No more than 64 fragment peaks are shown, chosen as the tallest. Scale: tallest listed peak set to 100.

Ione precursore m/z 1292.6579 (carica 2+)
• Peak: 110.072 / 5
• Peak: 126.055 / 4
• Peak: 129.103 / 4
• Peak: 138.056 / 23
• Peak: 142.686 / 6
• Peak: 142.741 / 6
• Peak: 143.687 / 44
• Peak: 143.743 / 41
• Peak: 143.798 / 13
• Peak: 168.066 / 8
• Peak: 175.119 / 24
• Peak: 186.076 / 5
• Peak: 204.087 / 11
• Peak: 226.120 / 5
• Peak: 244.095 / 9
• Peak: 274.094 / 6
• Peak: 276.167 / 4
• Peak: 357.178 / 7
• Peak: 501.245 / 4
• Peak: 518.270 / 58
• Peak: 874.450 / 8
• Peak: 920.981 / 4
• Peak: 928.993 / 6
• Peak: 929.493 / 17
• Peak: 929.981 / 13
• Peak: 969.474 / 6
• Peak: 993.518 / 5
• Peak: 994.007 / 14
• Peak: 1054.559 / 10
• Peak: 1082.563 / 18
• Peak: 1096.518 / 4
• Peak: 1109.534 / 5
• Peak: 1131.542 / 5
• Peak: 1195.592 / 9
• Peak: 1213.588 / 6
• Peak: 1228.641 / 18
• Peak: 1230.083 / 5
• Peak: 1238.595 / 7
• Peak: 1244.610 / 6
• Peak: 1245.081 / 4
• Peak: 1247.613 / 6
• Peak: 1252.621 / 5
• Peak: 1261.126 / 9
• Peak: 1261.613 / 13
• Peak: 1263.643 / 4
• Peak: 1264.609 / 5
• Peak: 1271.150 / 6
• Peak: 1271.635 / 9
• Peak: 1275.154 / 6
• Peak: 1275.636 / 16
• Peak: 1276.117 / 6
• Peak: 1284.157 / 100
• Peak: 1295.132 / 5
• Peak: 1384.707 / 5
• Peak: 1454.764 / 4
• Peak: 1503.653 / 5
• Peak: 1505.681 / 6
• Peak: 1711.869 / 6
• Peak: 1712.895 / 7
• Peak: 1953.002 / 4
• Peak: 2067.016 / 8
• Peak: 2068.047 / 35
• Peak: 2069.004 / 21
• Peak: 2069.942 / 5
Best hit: ENLLEEQGSIALRQEQIDNQTR - probable
Modified residues: none | Molecular formula: C106H178N34O41 | Calculated monoisotopic mass: 2583.2889 Da | Explained intensity: 33% | Bonds covered: 9 of 21 | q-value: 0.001 | Source protein: Spectrin alpha chain, non-erythrocytic 1 (SPTAN1, Q13813) | Residues whose order the peaks leave open: E1-N2, L4-E5, Q7-R13, Q14-E15, Q16-D18, N19-Q20
Fragment assignments: 175.119 -> y1, 244.095 -> b2, 276.167 -> y2, 357.178 -> b3, 501.245 -> y4-NH3, 518.270 -> y4, 874.450 -> y7, 928.993 -> y16^2, 993.518 -> y17^2, 1096.518 -> b10-NH3, 1131.542 -> y9, 1284.157 -> parent-NH3^2, 1454.764 -> y12-NH3, 1711.869 -> y15-NH3, 2067.016 -> b18

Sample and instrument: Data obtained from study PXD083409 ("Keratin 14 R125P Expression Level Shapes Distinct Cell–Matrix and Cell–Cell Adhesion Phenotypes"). organism=Homo sapiens. Recorded for this sample: material: integrin adhesion complexes from keratinocytes; time: 72 h culture; extract: DTBP-crosslinked integrin adhesion complex isolation, in-gel trypsin digestion. Cleaved with trypsin. Instrument = Q Exactive HF.